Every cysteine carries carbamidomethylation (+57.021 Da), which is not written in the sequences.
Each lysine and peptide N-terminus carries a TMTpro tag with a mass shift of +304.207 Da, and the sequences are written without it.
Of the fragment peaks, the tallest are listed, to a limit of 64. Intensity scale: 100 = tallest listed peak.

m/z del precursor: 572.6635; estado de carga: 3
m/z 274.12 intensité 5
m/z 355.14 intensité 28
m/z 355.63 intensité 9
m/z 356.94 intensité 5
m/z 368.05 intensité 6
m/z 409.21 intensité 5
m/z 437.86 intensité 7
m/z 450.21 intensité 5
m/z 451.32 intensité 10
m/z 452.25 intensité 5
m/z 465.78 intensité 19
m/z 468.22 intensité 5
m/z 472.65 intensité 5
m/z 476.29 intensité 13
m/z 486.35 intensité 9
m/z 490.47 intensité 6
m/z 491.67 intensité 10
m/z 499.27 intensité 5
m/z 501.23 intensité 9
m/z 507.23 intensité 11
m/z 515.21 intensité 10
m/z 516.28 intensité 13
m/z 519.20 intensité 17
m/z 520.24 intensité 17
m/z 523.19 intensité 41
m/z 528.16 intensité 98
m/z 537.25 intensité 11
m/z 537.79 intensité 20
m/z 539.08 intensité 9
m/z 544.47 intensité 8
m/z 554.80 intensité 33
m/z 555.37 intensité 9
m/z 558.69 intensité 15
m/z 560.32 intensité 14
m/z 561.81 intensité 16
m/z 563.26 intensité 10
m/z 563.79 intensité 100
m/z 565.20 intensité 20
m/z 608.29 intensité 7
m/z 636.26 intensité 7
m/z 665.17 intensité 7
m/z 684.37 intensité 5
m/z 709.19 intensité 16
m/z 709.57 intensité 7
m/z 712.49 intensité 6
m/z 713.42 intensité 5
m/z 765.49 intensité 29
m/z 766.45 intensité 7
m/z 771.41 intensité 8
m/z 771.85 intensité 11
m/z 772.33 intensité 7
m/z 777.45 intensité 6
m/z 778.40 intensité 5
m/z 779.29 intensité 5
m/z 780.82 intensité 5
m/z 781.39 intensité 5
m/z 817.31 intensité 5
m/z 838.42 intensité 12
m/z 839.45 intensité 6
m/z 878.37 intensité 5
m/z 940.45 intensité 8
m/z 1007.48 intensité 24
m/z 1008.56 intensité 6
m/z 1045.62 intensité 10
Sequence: FLAEIEHANIVR, probability 99%
Elemental formula: C72[13C]7H127N19[15N]2O21
Intensity explained: 36%
Bonds covered: 8 of 11
Taxon: Streptomyces formicae
Neutral mass: 1714.969 Da
Residues the ladder does not order: F1-L2, H7-A8, N9-I10
Peaks accounted for:
m/z 274.12 intensité 5 "y2"
m/z 355.14 intensité 28 "y6^2+"
m/z 355.63 intensité 9 "unknown"
m/z 356.94 intensité 5 "unknown"
m/z 368.05 intensité 6 "unknown"
m/z 409.21 intensité 5 "unknown"
m/z 437.86 intensité 7 "unknown"
m/z 450.21 intensité 5 "unknown"
m/z 451.32 intensité 10 "unknown"
m/z 452.25 intensité 5 "unknown"
m/z 465.78 intensité 19 "unknown"
m/z 468.22 intensité 5 "unknown"
m/z 472.65 intensité 5 "unknown"
m/z 476.29 intensité 13 "y8^2+"
m/z 486.35 intensité 9 "unknown"
m/z 490.47 intensité 6 "unknown"
m/z 491.67 intensité 10 "unknown"
m/z 499.27 intensité 5 "unknown"
m/z 501.23 intensité 9 "y4"
m/z 507.23 intensité 11 "unknown"
m/z 515.21 intensité 10 "unknown"
m/z 516.28 intensité 13 "unknown"
m/z 519.20 intensité 17 "unknown"
m/z 520.24 intensité 17 "unknown"
m/z 523.19 intensité 41 "unknown"
m/z 528.16 intensité 98 "unknown"
m/z 537.25 intensité 11 "a2"
m/z 537.79 intensité 20 "unknown"
m/z 539.08 intensité 9 "unknown"
m/z 544.47 intensité 8 "unknown"
m/z 554.80 intensité 33 "unknown"
m/z 555.37 intensité 9 "unknown"
m/z 558.69 intensité 15 "unknown"
m/z 560.32 intensité 14 "unknown"
m/z 561.81 intensité 16 "unknown"
m/z 563.26 intensité 10 "unknown"
m/z 563.79 intensité 100 "b7-H2O^2+"
m/z 565.20 intensité 20 "b2"
m/z 608.29 intensité 7 "unknown"
m/z 636.26 intensité 7 "b3"
m/z 665.17 intensité 7 "unknown"
m/z 684.37 intensité 5 "unknown"
m/z 709.19 intensité 16 "y6"
m/z 709.57 intensité 7 "unknown"
m/z 712.49 intensité 6 "unknown"
m/z 713.42 intensité 5 "unknown"
m/z 765.49 intensité 29 "b4"
m/z 766.45 intensité 7 "b4 isotope"
m/z 771.41 intensité 8 "unknown"
m/z 771.85 intensité 11 "b11^2+"
m/z 772.33 intensité 7 "unknown"
m/z 777.45 intensité 6 "unknown"
m/z 778.40 intensité 5 "unknown"
m/z 779.29 intensité 5 "unknown"
m/z 780.82 intensité 5 "unknown"
m/z 781.39 intensité 5 "unknown"
m/z 817.31 intensité 5 "unknown"
m/z 838.42 intensité 12 "y7"
m/z 839.45 intensité 6 "y7 isotope"
m/z 878.37 intensité 5 "b5"
m/z 940.45 intensité 8 "unknown"
m/z 1007.48 intensité 24 "b6"
m/z 1008.56 intensité 6 "b6 isotope"
m/z 1045.62 intensité 10 "unknown"

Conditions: This sample is of Streptomyces formicae origin. Cleaved with trypsin. Instrument: Orbitrap Eclipse; fragmentation: CID. MS2 resolution: low (0.5 m/z tolerance).